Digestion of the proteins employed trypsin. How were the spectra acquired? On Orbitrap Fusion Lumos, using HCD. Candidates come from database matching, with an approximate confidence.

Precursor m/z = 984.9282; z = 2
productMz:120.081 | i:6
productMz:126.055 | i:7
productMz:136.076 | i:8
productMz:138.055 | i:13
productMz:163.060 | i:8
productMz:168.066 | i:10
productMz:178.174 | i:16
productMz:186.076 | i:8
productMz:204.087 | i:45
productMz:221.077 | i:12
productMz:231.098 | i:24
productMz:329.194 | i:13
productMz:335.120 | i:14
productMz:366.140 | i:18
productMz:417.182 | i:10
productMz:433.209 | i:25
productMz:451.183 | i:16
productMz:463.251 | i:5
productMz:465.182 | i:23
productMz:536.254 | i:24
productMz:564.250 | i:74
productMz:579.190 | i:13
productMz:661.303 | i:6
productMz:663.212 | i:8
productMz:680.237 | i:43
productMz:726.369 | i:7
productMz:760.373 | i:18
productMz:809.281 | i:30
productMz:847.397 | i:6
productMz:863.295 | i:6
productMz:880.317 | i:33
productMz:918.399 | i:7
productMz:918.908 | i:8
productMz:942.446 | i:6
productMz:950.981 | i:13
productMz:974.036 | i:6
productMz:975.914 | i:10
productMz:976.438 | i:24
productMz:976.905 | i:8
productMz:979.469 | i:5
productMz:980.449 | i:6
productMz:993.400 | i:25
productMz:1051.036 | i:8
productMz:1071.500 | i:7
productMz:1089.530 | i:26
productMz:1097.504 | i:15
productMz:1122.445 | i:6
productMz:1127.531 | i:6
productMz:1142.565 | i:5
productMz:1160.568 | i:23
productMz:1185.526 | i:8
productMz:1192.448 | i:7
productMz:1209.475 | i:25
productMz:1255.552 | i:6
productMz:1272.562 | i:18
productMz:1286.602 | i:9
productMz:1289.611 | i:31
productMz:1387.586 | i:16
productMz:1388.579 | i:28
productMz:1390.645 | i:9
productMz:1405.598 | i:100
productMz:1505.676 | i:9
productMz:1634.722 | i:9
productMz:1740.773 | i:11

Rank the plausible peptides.
FAMDVPVSELAETDENSD - near certain

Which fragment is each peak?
{"y2": 221.08, "y3": 335.12, "y5": 579.19, "y6": 680.24, "y7": 809.28, "y8": 880.32, "y9": 993.40, "y10": 1122.45, "y11": 1209.48, "y13": 1405.60, "b4": 465.18, "b5": 564.25, "b6": 661.30, "b7": 760.37, "b8": 847.40, "b9": 976.44, "b10": 1089.53, "b11": 1160.57, "b12": 1289.61, "b13": 1390.65, "b14": 1505.68, "b15": 1634.72, "y6-NH3": 663.21, "y8-NH3": 863.30, "y11-NH3": 1192.45, "y13-H2O": 1387.59, "y13-NH3": 1388.58, "b11-H2O": 1142.57, "a5": 536.25, "prec-H2O^2": 975.91, "internal ET": 231.10, "internal AMDV": 417.18, "imm(F)": 120.08}